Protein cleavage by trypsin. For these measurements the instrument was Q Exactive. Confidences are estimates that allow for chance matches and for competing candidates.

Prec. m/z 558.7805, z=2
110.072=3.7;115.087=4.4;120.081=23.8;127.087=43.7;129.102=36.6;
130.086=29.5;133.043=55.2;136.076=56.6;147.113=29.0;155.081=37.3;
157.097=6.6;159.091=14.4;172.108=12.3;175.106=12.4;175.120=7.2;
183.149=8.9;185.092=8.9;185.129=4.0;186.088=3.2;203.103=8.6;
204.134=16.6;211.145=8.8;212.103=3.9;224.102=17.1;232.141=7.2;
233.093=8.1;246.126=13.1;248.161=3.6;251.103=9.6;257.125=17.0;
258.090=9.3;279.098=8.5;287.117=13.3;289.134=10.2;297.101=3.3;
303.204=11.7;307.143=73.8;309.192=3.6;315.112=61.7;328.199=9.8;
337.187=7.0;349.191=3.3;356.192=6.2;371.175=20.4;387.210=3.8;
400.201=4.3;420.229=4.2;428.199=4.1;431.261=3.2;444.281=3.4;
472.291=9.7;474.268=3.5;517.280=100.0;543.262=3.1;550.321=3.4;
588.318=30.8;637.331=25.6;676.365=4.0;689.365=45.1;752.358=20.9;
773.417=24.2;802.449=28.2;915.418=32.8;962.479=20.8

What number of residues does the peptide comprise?
The peptide is 10 residues long.

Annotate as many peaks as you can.
127.087 [a2], 129.102 [y1-H2O], 130.086 [y1-NH3], 133.043 [imm C(cam)], 147.113 [y1], 155.081 [b2], 183.149 [internal PI-CO], 211.145 [internal PI], 258.090 [internal PC[+57.0215]], 287.117 [a3], 289.134 [y2-H2O], 297.101 [b3-H2O], 307.143 [y2], 315.112 [b3], 371.175 [internal PC[+57.0215]L], 400.201 [a4], 420.229 [y3], 428.199 [b4], 517.280 [y4], 543.262 [internal PC[+57.0215]LTA], 588.318 [y5], 689.365 [y6], 802.449 [y7], 962.479 [y8]

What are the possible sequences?
GPC[+57.0215]LTAPIC[+57.0215]K
Est. probability: 0.99

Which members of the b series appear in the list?
b2, b3 and b4.

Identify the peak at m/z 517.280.
Ion: y4. m/z: 517.280. Corresponds to the last 4 residues (PICK), charge 1+.